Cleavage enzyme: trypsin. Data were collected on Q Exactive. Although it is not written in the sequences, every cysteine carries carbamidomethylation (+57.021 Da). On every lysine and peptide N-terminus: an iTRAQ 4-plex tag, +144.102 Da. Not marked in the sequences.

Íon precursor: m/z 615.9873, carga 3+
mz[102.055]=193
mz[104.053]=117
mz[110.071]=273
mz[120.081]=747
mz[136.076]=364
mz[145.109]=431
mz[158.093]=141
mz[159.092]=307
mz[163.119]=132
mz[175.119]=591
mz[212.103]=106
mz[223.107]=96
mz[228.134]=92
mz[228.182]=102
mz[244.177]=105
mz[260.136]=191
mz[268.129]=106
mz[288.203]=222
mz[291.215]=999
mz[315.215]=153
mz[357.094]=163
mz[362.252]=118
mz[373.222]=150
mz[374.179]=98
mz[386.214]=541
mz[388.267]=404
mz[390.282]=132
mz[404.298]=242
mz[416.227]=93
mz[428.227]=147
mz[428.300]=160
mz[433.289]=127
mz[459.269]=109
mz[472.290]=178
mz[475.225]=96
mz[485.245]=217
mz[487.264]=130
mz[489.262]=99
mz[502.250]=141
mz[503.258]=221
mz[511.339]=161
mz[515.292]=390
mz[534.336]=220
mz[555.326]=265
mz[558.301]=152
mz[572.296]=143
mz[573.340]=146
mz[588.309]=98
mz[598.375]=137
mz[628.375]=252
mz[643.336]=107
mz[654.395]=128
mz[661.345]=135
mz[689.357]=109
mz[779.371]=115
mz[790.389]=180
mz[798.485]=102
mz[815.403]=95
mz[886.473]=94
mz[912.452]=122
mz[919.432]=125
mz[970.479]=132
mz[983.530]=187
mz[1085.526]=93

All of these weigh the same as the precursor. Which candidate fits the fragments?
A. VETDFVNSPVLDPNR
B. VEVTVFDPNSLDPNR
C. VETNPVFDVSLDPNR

B

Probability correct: 99%
Fragment assignments: [(175.12, "y1"), (386.21, "y3"), (815.40, "y7"), (912.45, "y8"), (244.18, "b1"), (373.22, "b2"), (472.29, "b3"), (573.34, "b4"), (158.09, "y1-17"), (555.33, "b4-18"), (654.40, "b5-18"), (102.06, "imm. E"), (120.08, "imm. F"), (145.11, "whole tag")]